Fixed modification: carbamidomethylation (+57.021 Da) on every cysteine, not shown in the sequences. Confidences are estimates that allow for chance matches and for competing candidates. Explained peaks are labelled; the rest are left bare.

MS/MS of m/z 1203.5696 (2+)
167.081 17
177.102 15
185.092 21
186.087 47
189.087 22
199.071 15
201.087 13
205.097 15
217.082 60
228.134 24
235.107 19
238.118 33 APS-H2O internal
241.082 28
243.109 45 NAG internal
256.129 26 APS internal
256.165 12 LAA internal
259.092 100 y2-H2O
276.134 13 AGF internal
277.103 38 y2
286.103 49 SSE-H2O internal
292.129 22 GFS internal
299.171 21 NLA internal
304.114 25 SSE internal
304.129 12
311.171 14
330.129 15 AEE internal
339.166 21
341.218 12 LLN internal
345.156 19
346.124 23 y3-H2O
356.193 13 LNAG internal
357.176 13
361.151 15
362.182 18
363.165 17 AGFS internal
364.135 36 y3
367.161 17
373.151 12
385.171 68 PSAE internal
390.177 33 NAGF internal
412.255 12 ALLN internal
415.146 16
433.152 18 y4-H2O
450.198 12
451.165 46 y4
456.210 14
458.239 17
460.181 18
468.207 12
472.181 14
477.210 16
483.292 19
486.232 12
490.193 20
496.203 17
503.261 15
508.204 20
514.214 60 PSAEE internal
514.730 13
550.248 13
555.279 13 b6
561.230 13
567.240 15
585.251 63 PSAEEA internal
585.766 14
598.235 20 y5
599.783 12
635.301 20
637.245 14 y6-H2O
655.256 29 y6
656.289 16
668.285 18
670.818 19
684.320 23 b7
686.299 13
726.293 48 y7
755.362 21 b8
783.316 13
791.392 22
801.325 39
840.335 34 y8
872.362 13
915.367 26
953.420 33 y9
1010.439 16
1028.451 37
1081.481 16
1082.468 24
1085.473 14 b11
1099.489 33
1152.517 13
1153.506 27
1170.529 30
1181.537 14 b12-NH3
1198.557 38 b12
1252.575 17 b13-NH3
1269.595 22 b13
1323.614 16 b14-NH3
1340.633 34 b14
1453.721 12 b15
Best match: VAPSAEEATDNLAALLNAGFSSEE (prob. 0.99)
Theoretical neutral mass: 2405.1234 Da; Precursor mass error: +0.5 ppm; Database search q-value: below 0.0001; Order not fixed by the main ion series: V1-E6, T9-N11

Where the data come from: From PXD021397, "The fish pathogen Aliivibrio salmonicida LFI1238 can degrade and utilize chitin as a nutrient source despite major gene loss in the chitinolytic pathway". The sample is from Aliivibrio salmonicida LFI1238. Sample details: strain: LFI1238; medium: minimal medium with 1% beta-chitin as sole carbon source; time: mid-exponential phase. The proteins had been digested by trypsin. Acquisition: HCD on Q Exactive.